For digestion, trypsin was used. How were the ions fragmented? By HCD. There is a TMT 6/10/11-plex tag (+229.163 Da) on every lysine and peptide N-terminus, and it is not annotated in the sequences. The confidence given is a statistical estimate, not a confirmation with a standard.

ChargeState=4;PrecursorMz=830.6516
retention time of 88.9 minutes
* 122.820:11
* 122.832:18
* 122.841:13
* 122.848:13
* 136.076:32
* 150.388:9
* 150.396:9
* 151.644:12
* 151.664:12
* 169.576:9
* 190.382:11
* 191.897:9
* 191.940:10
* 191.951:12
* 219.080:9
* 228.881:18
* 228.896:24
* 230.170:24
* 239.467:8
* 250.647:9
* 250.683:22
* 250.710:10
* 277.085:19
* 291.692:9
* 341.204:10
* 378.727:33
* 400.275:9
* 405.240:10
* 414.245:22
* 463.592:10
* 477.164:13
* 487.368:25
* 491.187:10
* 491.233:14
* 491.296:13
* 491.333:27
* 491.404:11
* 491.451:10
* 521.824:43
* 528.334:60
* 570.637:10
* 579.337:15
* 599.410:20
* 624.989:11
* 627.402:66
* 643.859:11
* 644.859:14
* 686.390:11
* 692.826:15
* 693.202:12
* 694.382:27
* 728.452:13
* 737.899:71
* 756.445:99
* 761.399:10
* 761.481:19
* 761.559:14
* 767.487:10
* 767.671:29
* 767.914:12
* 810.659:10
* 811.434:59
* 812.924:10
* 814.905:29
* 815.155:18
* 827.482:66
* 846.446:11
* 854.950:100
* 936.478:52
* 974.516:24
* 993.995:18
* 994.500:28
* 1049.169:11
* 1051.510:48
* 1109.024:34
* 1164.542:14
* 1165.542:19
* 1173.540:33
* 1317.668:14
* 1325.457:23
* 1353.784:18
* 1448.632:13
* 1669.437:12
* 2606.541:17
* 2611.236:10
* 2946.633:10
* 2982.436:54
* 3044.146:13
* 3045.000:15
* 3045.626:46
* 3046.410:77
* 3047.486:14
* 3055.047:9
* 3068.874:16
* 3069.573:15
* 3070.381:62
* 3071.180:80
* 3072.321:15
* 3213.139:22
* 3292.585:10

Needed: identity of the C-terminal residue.
D, aspartate.

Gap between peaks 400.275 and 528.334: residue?
Spacing 128.059 -> glutamine (Q), residue mass 128.059.

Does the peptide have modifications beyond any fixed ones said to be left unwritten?
Yes, specifically oxidation on M7.

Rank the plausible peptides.
1. LGQVEAM[Oxidation]EDDDYSFSTEDKGHKD	99%

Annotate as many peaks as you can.
521.824: y5^2+
579.337: y6^2+
643.859: y7^2+
694.382: y8^2+
737.899: y9^2+
811.434: y10^2+
854.950: y11^2+
936.478: y12^2+
993.995: y13^2+
1051.510: y14^2+
1109.024: y15^2+
1173.540: y16^2+
400.275: b2
528.334: b3
627.402: b4
756.445: b5
827.482: b6
974.516: b7
1448.632: b11
1164.542: y16-H2O^2+
599.410: a4
728.452: a5
219.080: internal AM[Oxidation]
277.085: internal M[Oxidation]E
477.164: internal EAM[Oxidation]E
136.076: immonium Y
230.170: tag ion
994.500: y13^2+ iso1